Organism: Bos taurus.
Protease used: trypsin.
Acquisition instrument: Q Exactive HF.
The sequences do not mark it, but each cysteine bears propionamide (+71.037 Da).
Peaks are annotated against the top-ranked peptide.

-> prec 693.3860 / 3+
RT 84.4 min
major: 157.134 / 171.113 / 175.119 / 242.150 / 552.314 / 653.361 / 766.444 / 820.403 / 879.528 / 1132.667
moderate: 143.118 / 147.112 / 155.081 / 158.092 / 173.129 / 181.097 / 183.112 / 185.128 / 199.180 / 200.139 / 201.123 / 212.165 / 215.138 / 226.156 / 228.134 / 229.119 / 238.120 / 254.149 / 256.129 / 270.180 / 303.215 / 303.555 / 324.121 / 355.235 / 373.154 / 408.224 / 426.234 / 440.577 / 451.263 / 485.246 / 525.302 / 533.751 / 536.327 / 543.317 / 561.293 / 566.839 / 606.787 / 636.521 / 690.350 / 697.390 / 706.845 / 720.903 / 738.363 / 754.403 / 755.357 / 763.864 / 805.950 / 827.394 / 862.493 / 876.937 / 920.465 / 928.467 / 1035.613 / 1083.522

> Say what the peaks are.
y1 = 175.119, y3 = 451.263, y4 = 552.314, y5 = 653.361, y6 = 766.444, y7 = 879.528, y9 = 1035.613, y10 = 1132.667, y10^2 = 566.839, b2 = 171.113, b3 = 270.180, b6 = 543.317, y1-NH3 = 158.092, y7-NH3 = 862.493, b5-H2O = 426.234, b6-H2O = 525.302, b8-H2O = 697.390, b9-H2O = 754.403, b11-H2O = 928.467, a2 = 143.118, internal PG = 155.081, internal LT = 215.138, internal PGV = 254.149

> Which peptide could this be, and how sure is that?
AVVSSVATGSSPGVILTTYLR [0.99]

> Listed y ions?
y1, y3, y4, y5, y6, y7, y9 and y10.